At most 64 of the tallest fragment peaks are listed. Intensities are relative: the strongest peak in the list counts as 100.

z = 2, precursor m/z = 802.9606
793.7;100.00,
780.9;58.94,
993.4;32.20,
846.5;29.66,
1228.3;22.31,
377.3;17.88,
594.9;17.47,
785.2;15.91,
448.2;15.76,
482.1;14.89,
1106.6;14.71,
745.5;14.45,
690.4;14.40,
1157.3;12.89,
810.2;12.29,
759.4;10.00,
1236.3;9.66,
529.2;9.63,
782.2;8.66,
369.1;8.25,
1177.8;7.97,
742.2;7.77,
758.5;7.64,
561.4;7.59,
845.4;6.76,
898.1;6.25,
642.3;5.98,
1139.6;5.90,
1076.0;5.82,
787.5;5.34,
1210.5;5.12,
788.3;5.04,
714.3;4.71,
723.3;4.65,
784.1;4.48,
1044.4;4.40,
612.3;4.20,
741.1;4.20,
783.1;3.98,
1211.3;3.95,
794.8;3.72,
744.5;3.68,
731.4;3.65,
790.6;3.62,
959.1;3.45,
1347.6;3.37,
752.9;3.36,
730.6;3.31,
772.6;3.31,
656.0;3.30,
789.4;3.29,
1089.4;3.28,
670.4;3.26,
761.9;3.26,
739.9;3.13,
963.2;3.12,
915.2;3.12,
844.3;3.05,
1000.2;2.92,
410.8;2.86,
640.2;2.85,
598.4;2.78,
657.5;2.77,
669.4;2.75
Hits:
  QEGLALFGVELAPVR[+6.0201] [0.99]
Molecular formula: C67[13C]6H119N19O21
Monoisotopic mass: 1603.9029 Da
Share of listed intensity explained: 46%
Residues whose order the peaks leave open: Q1-L4, G8-V9, P13-R15
Fragment assignments: 377.3 = y_3, 448.2 = y_4, 561.4 = y_5, 690.4 = y_6, 846.5 = y_8, 993.4 = y_9, 1106.6 = y_10, 1177.8 = y_11, 612.3 = b_6, 759.4 = b_7, 1044.4 = b_10, 482.1 = b_5-17, 1139.6 = b_11-18, 1210.5 = b_12-18, 731.4 = a_7, 793.7 = prec-18(2+)

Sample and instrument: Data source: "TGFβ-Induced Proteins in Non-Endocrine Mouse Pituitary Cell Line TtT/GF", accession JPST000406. The specimen is from Mus musculus. The sample: strain: TtT/GF; material: cultured cells; silac mix: vehicle (light) and TGFβ (heavy); fraction: fraction 3. Protease for the digest: trypsin. Acquired on LTQ Orbitrap. Fragments were measured at unit resolution, so match them within 0.5 m/z.